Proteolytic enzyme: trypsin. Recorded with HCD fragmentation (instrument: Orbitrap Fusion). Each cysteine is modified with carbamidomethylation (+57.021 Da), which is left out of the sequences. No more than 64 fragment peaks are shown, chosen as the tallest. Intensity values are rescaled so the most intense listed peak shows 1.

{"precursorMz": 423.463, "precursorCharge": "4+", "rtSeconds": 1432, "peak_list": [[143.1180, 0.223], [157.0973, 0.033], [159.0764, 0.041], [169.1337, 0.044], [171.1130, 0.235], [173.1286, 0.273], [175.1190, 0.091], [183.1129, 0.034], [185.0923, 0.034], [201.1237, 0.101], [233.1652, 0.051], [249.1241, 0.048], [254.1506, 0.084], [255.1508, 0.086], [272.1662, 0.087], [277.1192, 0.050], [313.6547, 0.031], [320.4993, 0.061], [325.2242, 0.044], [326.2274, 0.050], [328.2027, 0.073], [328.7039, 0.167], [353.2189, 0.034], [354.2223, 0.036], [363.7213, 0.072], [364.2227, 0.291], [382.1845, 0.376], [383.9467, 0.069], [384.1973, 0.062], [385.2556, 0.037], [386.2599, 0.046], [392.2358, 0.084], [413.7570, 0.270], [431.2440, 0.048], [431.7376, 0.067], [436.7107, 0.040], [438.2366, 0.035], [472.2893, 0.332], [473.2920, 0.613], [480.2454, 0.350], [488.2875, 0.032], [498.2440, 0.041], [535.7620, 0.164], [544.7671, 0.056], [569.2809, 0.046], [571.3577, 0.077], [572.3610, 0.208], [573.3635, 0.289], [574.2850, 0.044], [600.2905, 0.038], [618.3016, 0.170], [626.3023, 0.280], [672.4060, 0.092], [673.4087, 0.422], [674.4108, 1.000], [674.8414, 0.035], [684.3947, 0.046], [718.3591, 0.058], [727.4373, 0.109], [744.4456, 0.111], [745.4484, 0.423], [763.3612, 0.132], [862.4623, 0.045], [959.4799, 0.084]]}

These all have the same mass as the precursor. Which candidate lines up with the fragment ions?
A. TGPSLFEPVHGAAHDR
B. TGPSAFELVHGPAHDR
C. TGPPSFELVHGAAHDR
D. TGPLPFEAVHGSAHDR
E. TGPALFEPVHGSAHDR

A, that is, TGPSLFEPVHGAAHDR. Tally of matched b and y ions: 15 for A, 5 for B, 9 for C, 4 for D and 5 for E.

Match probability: 0.99
Ion assignments: 159.0764 [b2], 175.1190 [y1], 313.6547 [y6^2], 320.4993 [y9^3], 382.1845 [y7^2], 383.9467 [y14^4], 384.1973 [y14^4 M+1], 438.2366 [b5-18], 480.2454 [y9^2], 498.2440 [y4], 535.7620 [y10-18^2], 544.7671 [y10^2], 569.2809 [y5], 574.2850 [int PSLFE], 618.3016 [y11^2], 626.3023 [y6], 674.8414 [y12^2], 718.3591 [y13^2], 763.3612 [y7], 959.4799 [y9]